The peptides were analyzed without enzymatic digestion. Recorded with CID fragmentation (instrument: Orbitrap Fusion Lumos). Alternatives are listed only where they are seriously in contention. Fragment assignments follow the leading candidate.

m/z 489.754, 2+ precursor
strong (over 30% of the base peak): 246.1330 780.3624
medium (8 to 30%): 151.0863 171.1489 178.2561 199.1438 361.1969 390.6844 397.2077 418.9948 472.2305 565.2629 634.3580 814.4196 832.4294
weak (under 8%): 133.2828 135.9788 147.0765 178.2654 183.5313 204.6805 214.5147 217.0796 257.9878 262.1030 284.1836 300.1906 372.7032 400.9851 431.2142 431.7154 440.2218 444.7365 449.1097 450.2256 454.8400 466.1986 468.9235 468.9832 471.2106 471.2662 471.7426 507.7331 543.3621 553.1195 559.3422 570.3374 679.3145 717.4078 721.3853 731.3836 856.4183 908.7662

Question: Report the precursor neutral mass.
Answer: Take the m/z, subtract 1.00728, multiply what remains by 2, and you get 977.493 Da.

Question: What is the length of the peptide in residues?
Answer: The peptide is 8 residues long.

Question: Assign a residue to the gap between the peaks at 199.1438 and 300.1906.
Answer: That is a gap of 101.0468, so it matches threonine (T) (residue mass 101.0477).

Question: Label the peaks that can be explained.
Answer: y1 +Q (147.0765) | y2 +D (262.1030) | y5 +NRF (679.3145) | y6 +T (780.3624) | y6(2+) (390.6844) | y7(2+) +V (440.2218) | b2 +VV (199.1438) | b3 +T (300.1906) | b5 +NR (570.3374) | b6 +F (717.4078) | b7 +D (832.4294) | y7-H2O(2+) (431.2142) | b4-NH3 (397.2077) | b7-H2O (814.4196) | a2 (171.1489) | internal VTNR (471.2662)

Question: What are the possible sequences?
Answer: VVTNRFDQ
Estimated confidence: near certain, 99%

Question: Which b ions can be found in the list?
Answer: b2, b3, b5, b6 and b7.

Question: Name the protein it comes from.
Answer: SERPINE1 mRNA-binding protein 1 (SERBP1, Q8NC51), residues 12 to 19.

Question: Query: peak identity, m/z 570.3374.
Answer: The ion b5 gives the peak at m/z 570.3374; it corresponds to the first 5 residues (VVTNR), charge 1+.

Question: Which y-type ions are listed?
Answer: y1, y2, y5, y6 and y7.